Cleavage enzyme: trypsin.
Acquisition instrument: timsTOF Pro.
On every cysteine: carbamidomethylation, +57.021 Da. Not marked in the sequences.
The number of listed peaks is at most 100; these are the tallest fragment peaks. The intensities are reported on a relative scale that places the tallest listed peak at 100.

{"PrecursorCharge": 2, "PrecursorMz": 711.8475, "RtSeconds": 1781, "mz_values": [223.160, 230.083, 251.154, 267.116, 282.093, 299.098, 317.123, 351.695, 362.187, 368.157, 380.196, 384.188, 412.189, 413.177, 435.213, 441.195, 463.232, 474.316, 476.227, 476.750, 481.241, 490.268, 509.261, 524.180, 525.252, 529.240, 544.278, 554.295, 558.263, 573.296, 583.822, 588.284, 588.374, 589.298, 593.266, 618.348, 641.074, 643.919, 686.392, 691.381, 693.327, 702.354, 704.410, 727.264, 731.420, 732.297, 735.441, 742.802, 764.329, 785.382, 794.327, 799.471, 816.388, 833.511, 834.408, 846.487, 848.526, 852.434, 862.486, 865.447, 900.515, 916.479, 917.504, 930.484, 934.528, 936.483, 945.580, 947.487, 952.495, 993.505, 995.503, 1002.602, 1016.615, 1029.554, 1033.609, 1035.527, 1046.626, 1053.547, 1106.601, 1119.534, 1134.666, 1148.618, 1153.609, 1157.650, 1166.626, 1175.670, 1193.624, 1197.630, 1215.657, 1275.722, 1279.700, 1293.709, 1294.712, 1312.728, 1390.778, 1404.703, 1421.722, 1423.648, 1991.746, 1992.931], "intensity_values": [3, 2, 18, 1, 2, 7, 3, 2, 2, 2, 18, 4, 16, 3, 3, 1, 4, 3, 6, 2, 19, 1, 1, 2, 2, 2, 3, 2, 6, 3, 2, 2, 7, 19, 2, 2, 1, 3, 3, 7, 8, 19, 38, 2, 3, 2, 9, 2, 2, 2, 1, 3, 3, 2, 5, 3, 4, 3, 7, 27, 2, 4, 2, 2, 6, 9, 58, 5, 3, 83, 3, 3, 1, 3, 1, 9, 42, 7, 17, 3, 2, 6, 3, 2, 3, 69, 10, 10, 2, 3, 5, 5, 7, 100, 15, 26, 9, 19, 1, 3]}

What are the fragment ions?
b3-H2O 299.098 | y6²⁺ 351.695 | b4-H2O 412.189 | y5 589.298 | b8-H2O 816.388 | b8 834.408 | y7 865.447 | y8 936.483 | b9 947.487 | y9 993.505 | y10 1106.601 | b11 1119.534 | y11 1193.624

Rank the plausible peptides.
NDSIGAYLIDGER
Confidence: 99%